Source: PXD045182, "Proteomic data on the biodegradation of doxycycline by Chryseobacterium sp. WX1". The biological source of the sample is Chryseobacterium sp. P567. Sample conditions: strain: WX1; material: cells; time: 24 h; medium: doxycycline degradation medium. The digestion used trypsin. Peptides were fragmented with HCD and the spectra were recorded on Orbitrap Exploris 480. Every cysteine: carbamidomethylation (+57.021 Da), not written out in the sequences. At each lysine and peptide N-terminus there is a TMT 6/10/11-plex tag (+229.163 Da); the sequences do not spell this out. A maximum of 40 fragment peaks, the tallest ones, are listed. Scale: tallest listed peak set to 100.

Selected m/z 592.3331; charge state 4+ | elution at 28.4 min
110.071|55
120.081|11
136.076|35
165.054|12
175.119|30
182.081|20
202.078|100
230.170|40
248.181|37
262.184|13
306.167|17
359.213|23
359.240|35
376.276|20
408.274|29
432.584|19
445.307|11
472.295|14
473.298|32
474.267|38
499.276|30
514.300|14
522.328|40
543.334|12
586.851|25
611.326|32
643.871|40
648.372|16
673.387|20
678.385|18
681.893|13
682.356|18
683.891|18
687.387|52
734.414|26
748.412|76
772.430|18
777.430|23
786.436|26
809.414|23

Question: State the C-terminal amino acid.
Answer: The residue is arginine (R).

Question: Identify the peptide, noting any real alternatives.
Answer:
1) IKDLDENSPTLAHN(+0.98)AIR (prob. 99%)

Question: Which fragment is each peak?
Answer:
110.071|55 immonium H
120.081|11 ?
136.076|35 ?
165.054|12 ?
175.119|30 y1
182.081|20 ?
202.078|100 ?
230.170|40 tag ion
248.181|37 ?
262.184|13 ?
306.167|17 y5(2+)
359.213|23 ?
359.240|35 y3
376.276|20 ?
408.274|29 b3(2+)
432.584|19 ?
445.307|11 ?
472.295|14 ?
473.298|32 ?
474.267|38 y4
499.276|30 ?
514.300|14 ?
522.328|40 b5(2+)
543.334|12 ?
586.851|25 b6(2+)
611.326|32 y5
643.871|40 b7(2+)
648.372|16 ?
673.387|20 ?
678.385|18 b8-18(2+)
681.893|13 ?
682.356|18 y6
683.891|18 ?
687.387|52 b8(2+)
734.414|26 ?
748.412|76 ?
772.430|18 ?
777.430|23 b10-18(2+)
786.436|26 b10(2+)
809.414|23 ?

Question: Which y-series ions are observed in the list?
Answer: y1, y3, y4, y5 and y6.

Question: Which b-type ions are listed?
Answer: b3, b5, b6, b7, b8 and b10.